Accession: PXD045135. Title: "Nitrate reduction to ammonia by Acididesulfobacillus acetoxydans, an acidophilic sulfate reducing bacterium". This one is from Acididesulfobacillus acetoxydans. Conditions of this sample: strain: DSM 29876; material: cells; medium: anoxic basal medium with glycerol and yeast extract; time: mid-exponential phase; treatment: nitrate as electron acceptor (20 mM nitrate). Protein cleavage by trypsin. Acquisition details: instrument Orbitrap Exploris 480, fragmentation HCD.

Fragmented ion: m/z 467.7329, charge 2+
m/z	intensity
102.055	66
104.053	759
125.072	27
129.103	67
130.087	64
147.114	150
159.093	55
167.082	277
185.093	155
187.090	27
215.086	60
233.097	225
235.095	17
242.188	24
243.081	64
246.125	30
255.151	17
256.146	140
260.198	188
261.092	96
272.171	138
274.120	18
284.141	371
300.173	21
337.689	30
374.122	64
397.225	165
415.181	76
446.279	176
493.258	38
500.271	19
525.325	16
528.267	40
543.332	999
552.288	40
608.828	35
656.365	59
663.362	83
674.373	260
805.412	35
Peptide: EMMPWLK [secure, 99%]
Modifications: none; Molecular formula: C43H67N9O10S2; Intensity explained: 83%; Cleavages seen: 6 of 6; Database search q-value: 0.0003; Organism: Acididesulfobacillus acetoxydans; Neutral mass: 933.451 Da; Residues the ladder does not order: none
Assignments: 147.11 y1, 260.20 y2, 446.28 y3, 543.33 y4, 272.17 y4^2, 674.37 y5, 337.69 y5^2, 805.41 y6, 261.09 b2, 129.10 y1-H2O, 130.09 y1-NH3, 242.19 y2-H2O, 525.33 y4-H2O, 243.08 b2-H2O, 374.12 b3-H2O, 102.06 a1, 233.10 a2, 256.15 int. PW-CO, 284.14 int. PW, 300.17 int. WL, 397.23 int. PWL, 415.18 int. MPW, 528.27 int. MPWL, 104.05 imm M, 159.09 imm W